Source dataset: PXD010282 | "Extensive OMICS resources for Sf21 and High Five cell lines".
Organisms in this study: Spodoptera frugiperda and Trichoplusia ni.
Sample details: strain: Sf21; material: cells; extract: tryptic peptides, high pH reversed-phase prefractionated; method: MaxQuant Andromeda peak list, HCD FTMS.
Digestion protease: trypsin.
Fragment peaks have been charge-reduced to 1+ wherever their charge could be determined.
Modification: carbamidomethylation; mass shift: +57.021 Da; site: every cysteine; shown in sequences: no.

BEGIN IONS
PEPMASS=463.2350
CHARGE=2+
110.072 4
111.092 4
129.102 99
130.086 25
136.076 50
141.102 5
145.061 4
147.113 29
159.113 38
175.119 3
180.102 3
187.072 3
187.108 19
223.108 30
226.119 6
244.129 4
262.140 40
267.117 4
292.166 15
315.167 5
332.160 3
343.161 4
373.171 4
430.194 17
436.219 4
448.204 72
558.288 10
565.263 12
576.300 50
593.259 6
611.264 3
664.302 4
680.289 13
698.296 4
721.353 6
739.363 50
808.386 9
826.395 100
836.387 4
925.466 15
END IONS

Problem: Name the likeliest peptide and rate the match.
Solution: VSYKGEDK
Match confidence: 0.99

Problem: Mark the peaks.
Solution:
m/z 147.113: y1
m/z 262.140: y2
m/z 448.204: y4
m/z 576.300: y5
m/z 739.363: y6
m/z 826.395: y7
m/z 187.108: b2
m/z 129.102: y1-H2O
m/z 130.086: y1-NH3
m/z 244.129: y2-H2O
m/z 373.171: y3-H2O
m/z 430.194: y4-H2O
m/z 558.288: y5-H2O
m/z 721.353: y6-H2O
m/z 808.386: y7-H2O
m/z 332.160: b3-H2O
m/z 159.113: a2
m/z 925.466: prec
m/z 187.072: internal GE
m/z 292.166: internal YK
m/z 315.167: internal KGE
m/z 436.219: internal SYKG
m/z 136.076: immonium Y